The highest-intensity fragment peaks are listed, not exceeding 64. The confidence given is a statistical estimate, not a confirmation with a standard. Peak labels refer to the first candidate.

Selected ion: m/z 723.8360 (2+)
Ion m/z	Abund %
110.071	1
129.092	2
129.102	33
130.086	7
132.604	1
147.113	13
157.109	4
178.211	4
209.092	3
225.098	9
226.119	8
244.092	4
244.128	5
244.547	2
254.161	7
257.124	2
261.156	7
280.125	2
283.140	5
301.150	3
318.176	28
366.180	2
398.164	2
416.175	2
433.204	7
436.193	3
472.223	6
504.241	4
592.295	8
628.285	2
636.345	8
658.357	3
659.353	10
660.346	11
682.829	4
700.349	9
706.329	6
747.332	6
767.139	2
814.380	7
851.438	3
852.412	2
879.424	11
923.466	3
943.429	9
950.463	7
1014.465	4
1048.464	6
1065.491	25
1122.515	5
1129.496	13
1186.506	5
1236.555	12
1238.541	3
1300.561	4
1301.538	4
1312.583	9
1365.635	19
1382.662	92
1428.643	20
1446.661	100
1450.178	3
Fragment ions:
y1 +K: 147.113
y2 +N: 261.156
y3 +G: 318.176
y4 +D: 433.204
y5 +A: 504.241
y7 +NE: 747.332
b2 +RP: 254.161
b6: 700.349
b7 +N: 814.380
b8 +E: 943.429
b8²⁺: 472.223
b9 +A: 1014.465
b10 +D: 1129.496
b11 +G: 1186.506
b12 +N: 1300.561
y1-H2O: 129.102
y1-NH3: 130.086
y2-NH3: 244.128
y3-NH3: 301.150
y4-NH3: 416.175
b6-CH4SO: 636.345
b9-CH4SO: 950.463
b10-CH4SO: 1065.491
b11-CH4SO: 1122.515
b12-CH4SO: 1236.555
p: 1446.661
internal-ADG: 244.092
Best candidate: RPAM(+15.99)LDNEADGNK
How sure: 99%
Modified residues: oxidation on M4
Molecular formula: C57H95N19O23S
Monoisotopic mass: 1445.6569 Da
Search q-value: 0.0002
Order taken from the database: R1-P2, A3-D6

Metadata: Digested with trypsin. The instrument in this experiment was Orbitrap Fusion Lumos.